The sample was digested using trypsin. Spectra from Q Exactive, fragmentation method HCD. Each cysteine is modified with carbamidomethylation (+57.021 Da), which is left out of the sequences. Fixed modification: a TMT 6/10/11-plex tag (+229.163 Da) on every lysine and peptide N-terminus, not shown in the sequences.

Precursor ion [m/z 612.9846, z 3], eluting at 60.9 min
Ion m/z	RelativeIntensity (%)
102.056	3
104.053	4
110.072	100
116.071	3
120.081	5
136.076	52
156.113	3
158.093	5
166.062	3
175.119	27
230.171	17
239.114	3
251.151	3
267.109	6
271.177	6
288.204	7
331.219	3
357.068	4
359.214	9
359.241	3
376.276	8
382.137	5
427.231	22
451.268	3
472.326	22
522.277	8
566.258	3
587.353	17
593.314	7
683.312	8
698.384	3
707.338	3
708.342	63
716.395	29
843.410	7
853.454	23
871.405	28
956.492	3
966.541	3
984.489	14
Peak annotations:
imm(E) 102.056
imm(H) 110.072
imm(Y) 136.076
y1-17 158.093
y1 175.119
whole tag 230.171
internal HE-28 239.114
internal LH 251.151
internal HE 267.109
y2-17 271.177
y2 288.204
a1 331.219
b1 359.214
y3 359.241
internal HED 382.137
y7^2+ 427.231
y4 472.326
b2 522.277
y5 587.353
b3 593.314
b9^2+ 683.312
y6-18 698.384
b4 708.342
y6 716.395
a5 843.410
y7 853.454
b5 871.405
a6 956.492
y8 966.541
b6 984.489
Match: EYADYLHEDLAIR (confident, 99%)
Modifications: only the fixed ones | Molecular formula: C80[13C]4H126N19[15N]O26 | Calculated monoisotopic mass: 1835.9257 Da | Mass error: +3.4 ppm | Share of listed intensity explained: 93% | Bond coverage: 12 of 12 | Observed mass: 1835.932 Da | Order not fixed by the main ion series: none